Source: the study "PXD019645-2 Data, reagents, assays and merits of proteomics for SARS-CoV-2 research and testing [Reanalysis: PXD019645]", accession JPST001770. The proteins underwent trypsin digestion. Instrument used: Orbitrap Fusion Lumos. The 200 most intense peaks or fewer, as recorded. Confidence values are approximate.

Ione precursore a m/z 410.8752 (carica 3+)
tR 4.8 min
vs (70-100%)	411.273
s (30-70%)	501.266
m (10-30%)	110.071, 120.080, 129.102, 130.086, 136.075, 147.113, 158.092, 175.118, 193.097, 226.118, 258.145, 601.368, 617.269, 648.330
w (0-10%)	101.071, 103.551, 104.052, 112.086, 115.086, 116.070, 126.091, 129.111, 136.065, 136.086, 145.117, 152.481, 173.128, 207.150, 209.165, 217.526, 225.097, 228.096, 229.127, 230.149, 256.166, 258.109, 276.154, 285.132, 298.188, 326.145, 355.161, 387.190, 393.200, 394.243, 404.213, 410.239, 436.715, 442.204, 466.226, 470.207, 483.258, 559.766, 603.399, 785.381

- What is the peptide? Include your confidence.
  LGSTSHFPQEK
Chance of being right: 0.99

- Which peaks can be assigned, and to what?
  101.071 → Q immonium
110.071 → H immonium
120.080 → F immonium
129.102 → y1-H2O
130.086 → y1-NH3
147.113 → y1
225.097 → internal SH
226.118 → internal PQ
230.149 → a3
258.109 → internal QE
258.145 → b3
276.154 → y2
285.132 → internal HF
326.145 → internal TSH
355.161 → internal PQE
387.190 → y3-NH3
393.200 → y6++
404.213 → y3
436.715 → y7++
483.258 → y4-H2O
501.266 → y4
648.330 → y5
785.381 → y6

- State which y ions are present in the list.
  y1, y2, y3, y4, y5, y6 and y7.